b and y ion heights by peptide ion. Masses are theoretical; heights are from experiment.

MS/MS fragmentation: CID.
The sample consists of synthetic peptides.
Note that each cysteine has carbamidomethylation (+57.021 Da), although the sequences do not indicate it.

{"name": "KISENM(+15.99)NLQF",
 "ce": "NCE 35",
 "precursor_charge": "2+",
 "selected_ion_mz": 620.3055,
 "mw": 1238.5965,
 "x": [242.186,294.145,329.218,360.173,407.229,417.195,458.261,473.737,521.272,537.766,572.304,668.307,719.339,782.350,833.382,911.393,946.466,998.425,1074.525,1111.509],
 "I": [5,16,3,1,2,3,7,29,6,100,2,1,7,5,12,2,59,6,11,1],
 "assignment": ["b2","y2","b3","b6(2+)","y3","b7(2+)","b4","b8(2+)","y4","b9(2+)","b5","y5","b6","y6","b7","y7","b8","y8","b9","y9"]}

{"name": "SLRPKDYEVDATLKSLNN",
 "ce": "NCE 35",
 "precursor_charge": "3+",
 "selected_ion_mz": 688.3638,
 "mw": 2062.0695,
 "x": [201.123,247.104,288.161,349.203,357.224,360.188,395.227,430.735,430.745,447.220,454.277,488.259,495.256,537.793,544.790,575.315,582.372,602.304,602.314,637.822,697.399,744.888,789.446,805.407,808.936,852.452,853.933,860.462,860.484,908.994,966.015,975.511,988.526,989.505,1074.579,1088.573,1203.600,1203.622,1274.638,1366.685,1375.685,1488.769],
 "I": [2,4,1,4,43,2,2,11,11,4,5,2,22,4,55,40,15,71,71,74,24,44,65,3,34,25,12,52,52,100,67,74,1,16,16,6,6,6,1,1,1,1],
 "assignment": ["b2","y2","y5(2+)","b6(2+)","b3","y3","y7(2+)","b7(2+)","y8(2+)","y4","b4","y9(2+)","b8(2+)","y10(2+)","b9(2+)","y5","b5","b10(2+)","y11(2+)","b11(2+)","b6","b13(2+)","y7","y14(2+)","b14(2+)","b15(2+)","y15(2+)","b7","y8","b16(2+)","b17(2+)","y9","y17(2+)","b8","y10","b9","b10","y11","b11","y12","b12","b13"]}

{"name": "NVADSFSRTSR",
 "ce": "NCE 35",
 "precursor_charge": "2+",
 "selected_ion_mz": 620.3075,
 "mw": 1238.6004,
 "x": [175.119,214.119,262.151,285.156,303.670,363.199,377.204,400.183,420.720,478.233,487.215,489.736,513.752,519.300,533.252,563.286,606.332,634.283,721.315,753.400,840.432,877.416,955.459,978.464,1026.496,1065.496],
 "I": [1,4,1,2,1,5,1,2,100,3,2,3,3,1,1,4,2,1,3,1,3,4,1,2,2,5],
 "assignment": ["y1","b2","y2","b3","y5(2+)","y3","y6(2+)","b4","y7(2+)","y8(2+)","b5","b9(2+)","y9(2+)","y4","b10(2+)","y10(2+)","y5","b6","b7","y6","y7","b8","y8","b9","y9","b10"]}

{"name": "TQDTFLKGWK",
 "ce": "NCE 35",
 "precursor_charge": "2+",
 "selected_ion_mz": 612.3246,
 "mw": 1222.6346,
 "x": [230.114,316.200,333.192,345.140,389.734,390.214,440.258,446.188,446.232,497.771,518.309,539.272,561.801,593.257,631.393,706.341,778.461,834.436,879.509,891.457,994.536,1077.536,1122.594],
 "I": [22,1,4,14,1,33,4,5,5,15,16,2,10,6,15,9,20,4,36,5,100,16,1],
 "assignment": ["b2","y5(2+)","y2","b3","y6(2+)","y3","y7(2+)","b4","b8(2+)","y8(2+)","y4","b9(2+)","y9(2+)","b5","y5","b6","y6","b7","y7","b8","y8","b9","y9"]}

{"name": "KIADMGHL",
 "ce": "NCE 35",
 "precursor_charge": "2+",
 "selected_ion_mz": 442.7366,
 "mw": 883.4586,
 "x": [132.102,229.115,242.186,269.161,280.149,313.223,322.147,326.182,377.189,428.250,457.223,559.291,572.250,616.312,643.287,753.371,756.371],
 "I": [2,1,6,9,1,3,1,9,100,26,31,2,11,8,71,14,53],
 "assignment": ["y1","y4(2+)","b2","y2","b5(2+)","b3","y6(2+)","y3","b7(2+)","b4","y4","b5","y5","b6","y6","b7","y7"]}

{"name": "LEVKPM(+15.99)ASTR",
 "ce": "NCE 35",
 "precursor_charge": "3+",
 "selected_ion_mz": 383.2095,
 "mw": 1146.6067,
 "x": [175.119,182.103,235.652,243.134,276.167,291.139,339.666,342.202,357.696,363.199,393.215,403.713,434.236,436.731,453.247,470.297,487.255,517.769,567.350,581.271,678.324,785.423,806.419],
 "I": [1,1,1,18,1,1,3,1,1,1,1,5,1,1,100,1,2,28,1,1,6,1,1],
 "assignment": ["y1","y3(2+)","b4(2+)","b2","y2","y5(2+)","y6(2+)","b3","b6(2+)","y3","b7(2+)","y7(2+)","y4","b8(2+)","y8(2+)","b4","b9(2+)","y9(2+)","b5","y5","y6","b7","y7"]}